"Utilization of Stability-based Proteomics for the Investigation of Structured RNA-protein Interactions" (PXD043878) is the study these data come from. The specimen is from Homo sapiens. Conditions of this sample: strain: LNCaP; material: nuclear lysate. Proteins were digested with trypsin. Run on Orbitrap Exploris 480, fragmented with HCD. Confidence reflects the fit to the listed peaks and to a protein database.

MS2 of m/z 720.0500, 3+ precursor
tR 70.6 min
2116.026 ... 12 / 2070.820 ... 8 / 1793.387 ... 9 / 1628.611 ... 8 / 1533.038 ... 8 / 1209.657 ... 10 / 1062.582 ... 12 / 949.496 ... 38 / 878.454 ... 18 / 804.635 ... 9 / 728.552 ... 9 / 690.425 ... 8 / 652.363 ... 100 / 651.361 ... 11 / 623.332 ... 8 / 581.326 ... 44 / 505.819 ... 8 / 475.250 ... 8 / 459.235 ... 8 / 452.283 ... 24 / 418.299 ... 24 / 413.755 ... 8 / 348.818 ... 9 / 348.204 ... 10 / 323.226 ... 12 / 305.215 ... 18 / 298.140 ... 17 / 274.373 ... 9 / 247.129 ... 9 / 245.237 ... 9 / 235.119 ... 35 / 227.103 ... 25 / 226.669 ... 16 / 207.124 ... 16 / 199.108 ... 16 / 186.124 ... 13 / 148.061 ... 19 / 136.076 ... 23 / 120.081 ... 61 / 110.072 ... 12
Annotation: 148.061 -> y1; 247.129 -> y2; 452.283 -> b1; 581.326 -> b2; 652.363 -> b3; 878.454 -> b5; 949.496 -> b6; 1062.582 -> b7; 1209.657 -> b8; 199.108 -> internal PE-CO; 207.124 -> internal PH-CO; 227.103 -> internal PE; 235.119 -> internal PH; 298.140 -> internal EAP; 348.204 -> internal PHL; 110.072 -> immonium H; 120.081 -> immonium F; 305.215 -> cleaved tag
Leading candidate: [TMTpro]-FEAPEALFQPHLINVE
Reliability: 0.95
Mods: a TMTpro tag on the N-terminus; Monoisotopic mass: 2157.1431 Da; Matched intensity: 67%; Cleavages seen: 9 of 15; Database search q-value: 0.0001; Taxon: Homo sapiens; Precursor neutral mass: 2157.128 Da; Cleavage: one end was not made by the enzyme; Residues the ladder does not order: P4-E5, Q9-N14